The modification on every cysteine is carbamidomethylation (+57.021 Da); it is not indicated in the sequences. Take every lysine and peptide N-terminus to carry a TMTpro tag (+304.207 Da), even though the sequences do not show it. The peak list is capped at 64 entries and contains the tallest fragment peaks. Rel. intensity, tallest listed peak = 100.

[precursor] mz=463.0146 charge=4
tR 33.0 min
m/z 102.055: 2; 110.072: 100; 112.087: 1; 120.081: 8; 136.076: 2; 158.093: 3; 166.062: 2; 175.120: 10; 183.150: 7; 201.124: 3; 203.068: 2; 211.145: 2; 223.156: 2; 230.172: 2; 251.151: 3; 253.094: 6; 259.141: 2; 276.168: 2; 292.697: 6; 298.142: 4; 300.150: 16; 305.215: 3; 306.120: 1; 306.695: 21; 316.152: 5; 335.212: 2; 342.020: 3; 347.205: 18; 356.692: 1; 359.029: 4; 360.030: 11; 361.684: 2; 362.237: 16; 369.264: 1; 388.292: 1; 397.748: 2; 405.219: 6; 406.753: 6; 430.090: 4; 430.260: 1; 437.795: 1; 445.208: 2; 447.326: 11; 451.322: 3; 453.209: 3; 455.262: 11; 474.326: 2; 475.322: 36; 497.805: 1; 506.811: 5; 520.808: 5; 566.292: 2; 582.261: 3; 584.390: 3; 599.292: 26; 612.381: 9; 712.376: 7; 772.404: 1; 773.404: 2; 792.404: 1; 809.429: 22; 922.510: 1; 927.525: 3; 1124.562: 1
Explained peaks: 175.12 y1; 276.17 y2; 347.21 y3; 599.29 y5; 300.15 y5++; 712.38 y6; 356.69 y6++; 809.43 y7; 405.22 y7++; 922.51 y8; 362.24 b1; 475.32 b2; 612.38 b3; 306.70 b3++; 406.75 b5++; 927.53 b6; 520.81 b7++; 158.09 y1-NH3; 259.14 y2-NH3; 445.21 y4-NH3; 582.26 y5-NH3; 792.40 y7-NH3; 397.75 b5-H2O++; 455.26 b6-H2O++; 447.33 a2; 584.39 a3; 183.15 internal IP-CO; 201.12 internal LS; 203.07 internal SD; 211.15 internal IP; 223.16 internal LH-CO; 251.15 internal LH; 253.09 internal HD; 298.14 internal LSD-H2O; 316.15 internal LSD; 453.21 internal HLSD; 110.07 imm H; 112.09 imm R-NH3; 305.22 cleaved tag
Sequences that fit:
#1 GLHLSDIPIHDATR (99%)
Modified residues: only the fixed ones; Chemical formula: C75[13C]7H134N22[15N]2O24; Theoretical neutral mass: 1848.0178 Da; Precursor mass error: +6.2 ppm; Share of listed intensity explained: 84%; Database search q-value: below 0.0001; Source protein: Guanylate cyclase soluble subunit alpha-2 (Gucy1a2, F8VQK3); Neutral mass: 1848.029 Da; Order not fixed by the main ion series: L4-S5, H10-D11

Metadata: Sample species: Mus musculus. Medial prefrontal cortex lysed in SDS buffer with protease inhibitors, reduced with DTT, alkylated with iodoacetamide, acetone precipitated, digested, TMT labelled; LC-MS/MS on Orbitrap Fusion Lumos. Experimental condition: material: medial prefrontal cortex. Protease for the digest: trypsin. Spectrometer: Orbitrap Fusion Lumos.